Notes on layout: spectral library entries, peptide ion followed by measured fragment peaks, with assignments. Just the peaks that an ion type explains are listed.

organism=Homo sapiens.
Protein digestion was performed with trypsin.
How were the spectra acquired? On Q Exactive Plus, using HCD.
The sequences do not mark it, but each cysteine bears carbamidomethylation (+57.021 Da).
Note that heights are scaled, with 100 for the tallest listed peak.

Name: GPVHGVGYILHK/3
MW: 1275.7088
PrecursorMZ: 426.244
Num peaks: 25
110.072 100 immonium H
127.087 50 a2
129.102 31 y1-H2O
130.086 20 y1-NH3
136.076 81 immonium Y
147.113 23 y1
155.082 28 b2
195.087 10 int. HG
237.135 14 int. VH
251.150 61 int. LH
266.161 36 y2-H2O
284.171 60 y2
294.155 10 int. VHG
364.234 21 int. ILH
391.207 14 b4
397.256 55 y3
448.234 16 b5
510.341 31 y4
512.288 25 y9²⁺
547.298 13 b6
604.321 27 b7
730.428 17 y6
739.387 9 a8
767.379 30 b8
886.508 14 y8
Assignment confidence: 0.99